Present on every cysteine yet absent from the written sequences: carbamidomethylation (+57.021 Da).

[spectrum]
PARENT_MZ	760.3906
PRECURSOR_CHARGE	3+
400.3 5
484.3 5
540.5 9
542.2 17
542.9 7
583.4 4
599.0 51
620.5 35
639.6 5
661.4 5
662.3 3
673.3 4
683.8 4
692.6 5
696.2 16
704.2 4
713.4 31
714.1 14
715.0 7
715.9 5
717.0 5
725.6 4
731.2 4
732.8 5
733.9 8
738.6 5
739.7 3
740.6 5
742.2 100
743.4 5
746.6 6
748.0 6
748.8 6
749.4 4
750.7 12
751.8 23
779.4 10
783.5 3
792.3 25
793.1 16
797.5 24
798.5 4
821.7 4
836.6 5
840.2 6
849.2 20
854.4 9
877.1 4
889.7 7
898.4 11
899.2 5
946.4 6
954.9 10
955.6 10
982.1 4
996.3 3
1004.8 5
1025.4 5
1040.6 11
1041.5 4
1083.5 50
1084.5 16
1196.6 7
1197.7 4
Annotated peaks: 1083.5 (y10+) | 542.2 (y10++) | 620.5 (y11++) | 713.4 (y12++) | 742.2 (y13++) | 792.3 (y14++) | 849.2 (y15++) | 898.4 (y16++) | 954.9 (y17++) | 484.3 (b5+) | 583.4 (b6+) | 696.2 (b7+) | 797.5 (b8+) | 854.4 (b9+) | 1040.6 (b10+) | 1196.6 (b11+) | 599.0 (b11++) | 748.0 (b15++) | 821.7 (b16++) | 779.4 (b8-H2O+) | 798.5 (b8+ isotope) | 1041.5 (b10+ isotope) | 1084.5 (y10+ isotope) | 1197.7 (b11+ isotope)
Candidate sequences:
  GDVVIVLTGWRPGSGFTNTM[+15.9949]R | 85%
  GDVVIVLTGWRP[+15.9949]GSGFTNTMR | 15%
Modifications: oxidation on M20 | Calculated monoisotopic mass: 2278.1528 Da | Cleavages seen: 10 of 20 | From protein: Pyruvate kinase PKM (PKM, P14618) | Organism: Homo sapiens

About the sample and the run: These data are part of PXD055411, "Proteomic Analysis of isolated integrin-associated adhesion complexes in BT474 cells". The sample originates from Homo sapiens. Spectra from LTQ FT. Fragment tolerance: 0.5 m/z.